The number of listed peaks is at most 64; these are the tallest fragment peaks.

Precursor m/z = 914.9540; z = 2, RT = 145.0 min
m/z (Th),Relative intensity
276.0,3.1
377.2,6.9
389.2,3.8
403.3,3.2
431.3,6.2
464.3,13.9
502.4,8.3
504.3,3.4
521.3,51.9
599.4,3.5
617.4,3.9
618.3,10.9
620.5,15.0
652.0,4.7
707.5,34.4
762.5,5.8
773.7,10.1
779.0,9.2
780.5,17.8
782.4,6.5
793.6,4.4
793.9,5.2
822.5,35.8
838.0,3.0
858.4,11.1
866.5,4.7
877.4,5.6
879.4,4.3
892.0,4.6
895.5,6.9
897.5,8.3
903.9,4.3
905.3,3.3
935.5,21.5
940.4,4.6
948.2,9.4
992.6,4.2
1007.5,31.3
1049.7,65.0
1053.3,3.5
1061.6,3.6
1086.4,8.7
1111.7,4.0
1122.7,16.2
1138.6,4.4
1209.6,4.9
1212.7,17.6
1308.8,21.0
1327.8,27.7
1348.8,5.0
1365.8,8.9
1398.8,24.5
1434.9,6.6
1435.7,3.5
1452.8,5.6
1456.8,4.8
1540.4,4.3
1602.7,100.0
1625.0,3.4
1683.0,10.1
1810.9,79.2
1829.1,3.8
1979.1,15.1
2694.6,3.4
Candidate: IIGFADYNIDSVGSMVK - 99%
PTMs: none | Chemical formula: C82H129N19O26S | Monoisotopic mass: 1827.9077 Da | Share of listed intensity explained: 72% | Backbone bonds with an ion: 15 of 16 | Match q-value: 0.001 | Observed mass: 1827.893 Da | Residues whose order the peaks leave open: M15-V16
Peak assignments:
377.2: y3+
464.3: y4+
521.3: y5+
620.5: y6+
707.5: y7+
822.5: y8+
935.5: y9+
1049.7: y10+
1212.7: y11+
1327.8: y12+
1398.8: y13+
773.7: y14++
1602.7: y15+
858.4: y16++
431.3: b4+
502.4: b5+
617.4: b6+
780.5: b7+
1007.5: b9+
1122.7: b10+
1209.6: b11+
1308.8: b12+
1365.8: b13+
1452.8: b14+
1683.0: b16+
504.3: y5-NH3+
599.4: b6-H2O+
762.5: b7-H2O+
877.4: b8-NH3+
1348.8: b13-NH3+
1434.9: b14-H2O+
866.5: a8+
1435.7: b14-H2O+ isotope

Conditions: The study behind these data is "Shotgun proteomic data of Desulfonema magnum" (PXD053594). Sample origin: Desulfonema magnum str. Montpellier. Cell pellets lysed in urea/thiourea buffer, reduced, alkylated, in-solution trypsin digest (1 µg); nanoLC trap-column with 25 cm C18 column, 240 min gradient; captive spray ESI, amaZon speed ETD ion trap, positive mode, top-20 MS/MS. Experimental condition: material: cells; medium: 3-phenylpropanoate; extract: whole-cell lysate, in-solution tryptic digest (shotgun). Protein digestion was performed with trypsin. Instrument = Bruker Daltonics amaZon series. Fragment masses are of low resolution, good to about 0.5 m/z.